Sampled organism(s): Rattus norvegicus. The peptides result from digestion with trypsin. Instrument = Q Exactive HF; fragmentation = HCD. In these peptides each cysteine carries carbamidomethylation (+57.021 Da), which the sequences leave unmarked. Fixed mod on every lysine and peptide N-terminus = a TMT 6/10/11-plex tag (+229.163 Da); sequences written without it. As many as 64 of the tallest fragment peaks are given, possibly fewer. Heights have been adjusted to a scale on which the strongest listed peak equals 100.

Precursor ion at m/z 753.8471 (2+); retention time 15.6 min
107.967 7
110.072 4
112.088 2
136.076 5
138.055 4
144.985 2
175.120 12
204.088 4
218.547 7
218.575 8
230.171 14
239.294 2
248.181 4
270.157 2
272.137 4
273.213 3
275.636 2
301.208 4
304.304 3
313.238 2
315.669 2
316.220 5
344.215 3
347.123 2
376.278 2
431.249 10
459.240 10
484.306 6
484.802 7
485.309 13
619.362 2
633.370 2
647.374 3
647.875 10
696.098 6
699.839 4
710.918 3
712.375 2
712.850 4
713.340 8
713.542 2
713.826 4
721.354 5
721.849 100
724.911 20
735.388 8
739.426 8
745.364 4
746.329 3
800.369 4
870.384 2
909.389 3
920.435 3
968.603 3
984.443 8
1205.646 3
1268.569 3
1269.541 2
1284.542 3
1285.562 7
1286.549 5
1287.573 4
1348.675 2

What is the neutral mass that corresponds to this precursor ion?
1505.680 Da [(m/z − 1.00728) × 2].

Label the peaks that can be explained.
y1 +R (175.12) | y6 (800.37) | b1 +N (344.22) | b2 +D (459.24) | b5 +M[Oxidation]TY (870.38) | b6 +N (984.44) | y2-NH3 (272.14) | b6-CH4SO (920.44) | b9-CH4SO (1268.57) | a1 (316.22) | a2 (431.25) | precursor-CH4SO 2+ (721.85) | Imm-R-NH3 (112.09) | Imm-Y (136.08) | intact tag (230.17)

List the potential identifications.
NDM[Oxidation]TYNYANR
Reliability: 0.99
Other candidates: -

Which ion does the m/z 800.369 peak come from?
m/z 800.369 = y6; the last 6 residues (YNYANR), charge 1+.

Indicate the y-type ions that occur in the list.
y1 and y6.

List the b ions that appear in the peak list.
b1, b2, b5 and b6.

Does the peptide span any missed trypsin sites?
Zero.